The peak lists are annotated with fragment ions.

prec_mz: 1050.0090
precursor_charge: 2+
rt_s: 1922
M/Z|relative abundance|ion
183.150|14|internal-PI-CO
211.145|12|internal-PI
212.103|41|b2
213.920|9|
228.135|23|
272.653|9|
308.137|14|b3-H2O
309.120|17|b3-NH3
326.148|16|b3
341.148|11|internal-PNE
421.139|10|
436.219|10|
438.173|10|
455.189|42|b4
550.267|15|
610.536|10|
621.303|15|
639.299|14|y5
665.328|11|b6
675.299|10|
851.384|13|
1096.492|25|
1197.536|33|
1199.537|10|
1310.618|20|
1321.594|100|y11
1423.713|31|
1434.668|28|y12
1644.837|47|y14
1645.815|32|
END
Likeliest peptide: NPNEPILPNDQLDEFTDK, 0.90
Modified residues: none
Mass error: +8.6 ppm
Intensity explained: 56%
Bonds covered: 6 of 17
Residues the ladder does not order: N1-P2, P5-I6, P8-D13, E14-K18

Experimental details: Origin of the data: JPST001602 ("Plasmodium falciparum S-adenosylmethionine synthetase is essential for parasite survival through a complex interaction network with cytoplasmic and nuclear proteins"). The sample: organism: Plasmodium falciparum; strain: NF54; extract: streptavidin pull-down of biotinylated proteins; method: nanoLC-MS/MS Orbitrap Exploris 480 DDA positive mode. The proteins had been digested by trypsin. Fragmentation by HCD.